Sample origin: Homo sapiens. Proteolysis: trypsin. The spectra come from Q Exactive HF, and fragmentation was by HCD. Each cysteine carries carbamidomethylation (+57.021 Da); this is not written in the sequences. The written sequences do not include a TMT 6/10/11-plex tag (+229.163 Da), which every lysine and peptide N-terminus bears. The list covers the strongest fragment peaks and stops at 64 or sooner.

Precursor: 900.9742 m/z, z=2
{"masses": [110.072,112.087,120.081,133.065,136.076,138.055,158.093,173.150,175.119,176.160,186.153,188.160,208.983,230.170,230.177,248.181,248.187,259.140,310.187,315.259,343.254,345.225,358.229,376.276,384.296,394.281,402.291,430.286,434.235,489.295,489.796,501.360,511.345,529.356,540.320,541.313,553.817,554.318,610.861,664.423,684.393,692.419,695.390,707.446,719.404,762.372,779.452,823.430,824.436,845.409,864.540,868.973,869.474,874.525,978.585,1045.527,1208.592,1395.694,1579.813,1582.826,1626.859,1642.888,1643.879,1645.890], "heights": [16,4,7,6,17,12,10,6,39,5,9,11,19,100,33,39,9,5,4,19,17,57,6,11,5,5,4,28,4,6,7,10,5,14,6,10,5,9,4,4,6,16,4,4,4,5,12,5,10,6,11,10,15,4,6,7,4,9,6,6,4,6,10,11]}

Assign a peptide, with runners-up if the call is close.
ISVYSIM[+15.9949]GGSTDGLR
Estimated probability: 99%
Next best: n/a

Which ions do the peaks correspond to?
112.087  immonium R-NH3
136.076  immonium Y
158.093  y1-NH3
175.119  y1
230.170  cleaved tag
315.259  a1
343.254  b1
345.225  y3
402.291  a2
430.286  b2
501.360  a3
511.345  b3-H2O
529.356  b3
664.423  a4
692.419  b4
762.372  y8
779.452  b5
845.409  y9-CH4SO
868.973  precursor-CH4SO²⁺
869.474  precursor-CH4SO²⁺ iso1
874.525  b6-H2O
1045.527  y11-CH4SO
1208.592  y12-CH4SO

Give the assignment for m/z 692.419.
Peak at m/z 692.419, assigned b4: the first 4 residues (ISVY), charge 1+.